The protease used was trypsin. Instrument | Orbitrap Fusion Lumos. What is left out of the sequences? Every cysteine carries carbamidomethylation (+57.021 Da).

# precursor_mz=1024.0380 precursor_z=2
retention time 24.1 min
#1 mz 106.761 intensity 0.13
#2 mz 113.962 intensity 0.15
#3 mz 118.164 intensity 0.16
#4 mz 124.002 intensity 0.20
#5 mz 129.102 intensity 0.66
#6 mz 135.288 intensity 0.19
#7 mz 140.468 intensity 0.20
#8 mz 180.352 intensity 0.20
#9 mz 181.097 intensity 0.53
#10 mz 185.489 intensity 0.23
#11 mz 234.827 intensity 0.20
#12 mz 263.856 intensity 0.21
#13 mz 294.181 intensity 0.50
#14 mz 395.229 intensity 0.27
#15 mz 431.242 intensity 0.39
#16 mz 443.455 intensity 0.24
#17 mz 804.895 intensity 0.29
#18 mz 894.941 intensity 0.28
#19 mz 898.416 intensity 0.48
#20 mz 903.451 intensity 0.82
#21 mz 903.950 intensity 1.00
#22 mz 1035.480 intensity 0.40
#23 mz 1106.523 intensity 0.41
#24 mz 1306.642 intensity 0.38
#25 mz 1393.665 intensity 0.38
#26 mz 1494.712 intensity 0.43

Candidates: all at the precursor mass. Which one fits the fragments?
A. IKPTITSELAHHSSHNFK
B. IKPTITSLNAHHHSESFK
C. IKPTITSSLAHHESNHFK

Option C, IKPTITSSLAHHESNHFK. A count of matched b and y ions gives 5 for A, 5 for B and 9 for C.

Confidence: confident, 99%
Fragment matches: y1-H2O 129.102 | y2 294.181 | y3 431.242 | y16-NH3²⁺ 894.941 | y7 898.416 | y16²⁺ 903.451 | y16²⁺ 13C 903.950 | y8 1035.480 | y9 1106.523 | y11 1306.642 | y12 1393.665 | y13 1494.712